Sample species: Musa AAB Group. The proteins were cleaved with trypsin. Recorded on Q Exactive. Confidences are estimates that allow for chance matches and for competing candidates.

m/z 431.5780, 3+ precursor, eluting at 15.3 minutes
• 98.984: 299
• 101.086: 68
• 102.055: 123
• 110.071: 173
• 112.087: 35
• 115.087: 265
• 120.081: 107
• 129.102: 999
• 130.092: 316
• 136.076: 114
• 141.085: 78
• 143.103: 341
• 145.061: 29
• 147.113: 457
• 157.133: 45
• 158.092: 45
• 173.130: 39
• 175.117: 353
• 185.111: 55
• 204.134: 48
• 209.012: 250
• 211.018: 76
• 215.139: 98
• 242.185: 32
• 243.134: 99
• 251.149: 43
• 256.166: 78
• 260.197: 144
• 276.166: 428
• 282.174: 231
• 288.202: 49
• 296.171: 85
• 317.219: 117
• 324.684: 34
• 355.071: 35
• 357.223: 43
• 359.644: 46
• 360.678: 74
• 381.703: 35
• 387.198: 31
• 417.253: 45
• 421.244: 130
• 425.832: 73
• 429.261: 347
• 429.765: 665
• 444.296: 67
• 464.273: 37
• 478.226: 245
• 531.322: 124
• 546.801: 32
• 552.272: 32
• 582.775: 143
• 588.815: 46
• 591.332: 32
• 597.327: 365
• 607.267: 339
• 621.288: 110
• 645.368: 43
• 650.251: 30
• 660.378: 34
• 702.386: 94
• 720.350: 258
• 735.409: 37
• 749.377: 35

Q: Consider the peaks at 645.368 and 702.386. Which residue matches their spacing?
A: Here the gap is 57.018, a match for glycine (G) with its residue mass of 57.021.

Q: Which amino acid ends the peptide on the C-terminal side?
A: The residue is arginine (R).

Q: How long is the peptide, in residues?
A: A total of 12 residues.

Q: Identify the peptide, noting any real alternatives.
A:
1. VTRPHGNSGVIR	high, 99%

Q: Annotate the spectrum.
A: 175.117: y1 | 288.202: y2 | 444.296: y4 | 531.322: y5 | 645.368: y6 | 702.386: y7 | 546.801: y10^2+ | 597.327: y11^2+ | 357.223: b3 | 591.332: b5 | 296.171: b5^2+ | 324.684: b6^2+ | 381.703: b7^2+ | 158.092: y1-NH3 | 588.815: y11-NH3^2+ | 173.130: a2 | 110.071: Imm-H | 112.087: Imm-R-NH3